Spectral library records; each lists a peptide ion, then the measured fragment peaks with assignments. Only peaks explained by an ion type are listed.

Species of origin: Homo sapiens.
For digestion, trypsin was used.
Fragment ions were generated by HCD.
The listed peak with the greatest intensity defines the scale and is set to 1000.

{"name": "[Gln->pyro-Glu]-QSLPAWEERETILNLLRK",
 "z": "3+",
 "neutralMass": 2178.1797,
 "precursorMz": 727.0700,
 "mz": [129.102, 141.103, 147.113, 159.092, 169.097, 378.759, 381.216, 409.208, 416.297, 480.245, 623.353, 643.427, 666.329, 692.918, 748.431, 756.513, 841.964, 850.479, 869.600, 885.998, 926.015, 934.526, 1681.955],
 "int": [42, 63, 40, 44, 45, 38, 40, 199, 38, 151, 1000, 214, 35, 60, 36, 263, 36, 705, 40, 399, 102, 764, 39],
 "label": ["y1-H2O", "internal PA-CO", "y1", "W immonium", "internal PA", "y6++", "a4", "b4", "y3", "b5", "y15+++", "y5", "b6", "y11++", "y12-H2O++", "y6", "y13-NH3++", "y13++", "y7", "y14++", "y15-NH3++", "y15++", "y13-H2O"]}
P(correct): 0.99

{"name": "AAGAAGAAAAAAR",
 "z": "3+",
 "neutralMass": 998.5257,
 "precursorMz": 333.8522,
 "mz": [101.072, 112.088, 115.088, 129.067, 143.082, 158.093, 175.120, 200.104, 229.131, 243.146, 246.158, 257.125, 271.142, 285.157, 300.168, 314.185, 317.195, 342.179, 371.205, 381.189, 388.233, 399.201, 442.243, 452.226, 459.270, 470.239, 523.266, 530.308, 541.277, 601.344, 658.367, 729.404],
 "int": [119, 94, 763, 227, 598, 241, 652, 409, 194, 122, 208, 89, 239, 65, 223, 76, 636, 118, 168, 55, 1000, 286, 113, 159, 811, 267, 84, 344, 97, 77, 258, 55],
 "label": ["internal AG-CO", "R-NH3 immonium", "a2", "internal AG", "b2", "y1-NH3", "y1", "b3", "y2-NH3", "a4", "y2", "internal GAAG", "b4", "internal AAAA", "y3-NH3", "a5", "y3", "b5", "y4-NH3", "b6-H2O", "y4", "b6", "y5-NH3", "b7-H2O", "y5", "b7", "b8-H2O", "y6", "b8", "y7", "y8", "y9"]}
P(correct): 0.99